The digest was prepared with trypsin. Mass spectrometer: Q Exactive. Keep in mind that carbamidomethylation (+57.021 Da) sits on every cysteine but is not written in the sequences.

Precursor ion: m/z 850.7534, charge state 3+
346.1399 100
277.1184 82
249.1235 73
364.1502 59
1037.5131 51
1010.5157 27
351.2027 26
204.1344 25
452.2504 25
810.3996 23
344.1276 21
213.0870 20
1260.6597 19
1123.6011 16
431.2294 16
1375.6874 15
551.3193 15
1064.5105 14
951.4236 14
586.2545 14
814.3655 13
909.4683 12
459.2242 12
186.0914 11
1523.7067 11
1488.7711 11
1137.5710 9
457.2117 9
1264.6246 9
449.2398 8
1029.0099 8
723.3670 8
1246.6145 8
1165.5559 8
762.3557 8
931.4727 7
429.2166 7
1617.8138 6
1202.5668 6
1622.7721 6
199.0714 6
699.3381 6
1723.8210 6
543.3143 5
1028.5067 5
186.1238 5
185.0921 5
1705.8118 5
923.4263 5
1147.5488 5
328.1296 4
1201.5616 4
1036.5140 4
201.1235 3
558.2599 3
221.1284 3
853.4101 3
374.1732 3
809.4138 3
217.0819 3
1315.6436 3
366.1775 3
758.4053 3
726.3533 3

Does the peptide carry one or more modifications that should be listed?
None.

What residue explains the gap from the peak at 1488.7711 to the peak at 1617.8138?
Subtraction gives 129.0427, which matches the residue mass of glutamate (E) (129.0426).

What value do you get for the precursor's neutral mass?
(m/z − 1.00728) × 3 = 2549.238 Da.

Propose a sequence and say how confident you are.
FESIPDMLELDHLTVSGDVTFGK
Estimated probability: 0.99

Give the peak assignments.
185.0921,int. PD-CO
186.1238,y2-H2O
199.0714,int. ES-H2O
201.1235,int. SI
204.1344,y2
213.0870,int. PD
217.0819,int. ES
249.1235,a2
277.1184,b2
344.1276,int. PDM
346.1399,b3-H2O
351.2027,y3
364.1502,b3
366.1775,int. LDH
374.1732,int. MLE
452.2504,y4
457.2117,int. IPDM
459.2242,b4-H2O
551.3193,y5
586.2545,int. PDMLE
699.3381,int. PDMLEL
723.3670,y7
809.4138,y15++
810.3996,y8
909.4683,y9
931.4727,y17++
1010.5157,y10
1028.5067,y19-H2O++
1029.0099,y19-H2O++ iso1
1037.5131,y19++
1123.6011,y11
1137.5710,y21++
1202.5668,b22++
1260.6597,y12
1375.6874,y13
1488.7711,y14
1617.8138,y15

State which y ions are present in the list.
y2, y3, y4, y5, y7, y8, y9, y10, y11, y12, y13, y14, y15, y17, y19 and y21.

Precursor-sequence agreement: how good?
+0.9 ppm, based on a calculated m/z of 850.7526.